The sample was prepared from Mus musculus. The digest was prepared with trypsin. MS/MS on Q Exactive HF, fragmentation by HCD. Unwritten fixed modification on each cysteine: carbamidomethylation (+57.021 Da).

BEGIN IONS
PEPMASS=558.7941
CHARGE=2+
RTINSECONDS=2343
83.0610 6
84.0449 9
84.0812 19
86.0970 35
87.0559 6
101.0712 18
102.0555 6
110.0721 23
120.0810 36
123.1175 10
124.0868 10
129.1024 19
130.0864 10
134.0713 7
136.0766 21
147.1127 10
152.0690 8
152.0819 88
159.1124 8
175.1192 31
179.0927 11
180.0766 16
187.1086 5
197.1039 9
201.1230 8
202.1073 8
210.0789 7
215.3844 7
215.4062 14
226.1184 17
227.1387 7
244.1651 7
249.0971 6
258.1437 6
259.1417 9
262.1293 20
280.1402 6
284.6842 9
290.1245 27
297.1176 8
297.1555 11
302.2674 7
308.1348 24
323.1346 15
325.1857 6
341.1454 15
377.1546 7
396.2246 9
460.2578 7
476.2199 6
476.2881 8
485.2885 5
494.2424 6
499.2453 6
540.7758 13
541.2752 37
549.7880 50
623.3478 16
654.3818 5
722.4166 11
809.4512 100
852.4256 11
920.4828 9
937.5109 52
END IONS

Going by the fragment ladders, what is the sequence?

From precursor m/z 558.7941 and charge 2+, the neutral mass comes to 1115.574 Da.

The y ions, taken from the C-terminus, build up from water plus a proton (19.018):
y1 175.1192: +156.1014 = R
y? 476.2881: +301.1689 = residues left unassigned
y? 623.3478: +147.0597 = F
y? 722.4166: +99.0688 = V
y? 809.4512: +87.0346 = S
y? 937.5109: +128.0597 = Q
From the last y ion to the intact peptide (MH+): 179.07 = H with the terminal +42.01

b series, N-terminal residue first, counted from a proton (1.007):
b1 180.0766: +179.0693 = H with the terminal +42.01
b2 308.1348: +128.0582 = Q
b4 494.2424: +186.1076 = a gap that may be S + V (this step gives no order)

So far the sequence reads [Acetyl]-HQSVF<gap 301.1689>R, with masses in place of the unread parts.

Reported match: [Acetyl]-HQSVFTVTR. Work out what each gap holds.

TVT weighs 301.164, for the gap of 301.1689.
Calculated mass 1115.572 Da; observed 1115.574 Da.

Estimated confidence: strong, 90%
Interpreted peaks:
| m/z | ion |
|---|---|
| 84.0449 | Imm-Q-NH3 |
| 101.0712 | Imm-Q |
| 110.0721 | Imm-H |
| 120.0810 | Imm-F |
| 152.0819 | a1 |
| 159.1124 | internal SV-CO |
| 175.1192 | y1 |
| 180.0766 | b1 |
| 187.1086 | internal SV |
| 201.1230 | internal TV |
| 259.1417 | y2-NH3 |
| 280.1402 | a2 |
| 290.1245 | b2-H2O |
| 308.1348 | b2 |
| 377.1546 | b3-H2O |
| 396.2246 | y7-H2O^2+ |
| 460.2578 | y8-H2O^2+ |
| 476.2199 | b4-H2O |
| 476.2881 | y4 |
| 494.2424 | b4 |
| 549.7880 | precursor-H2O^2+ |
| 623.3478 | y5 |
| 722.4166 | y6 |
| 809.4512 | y7 |
| 920.4828 | y8-NH3 |
| 937.5109 | y8 |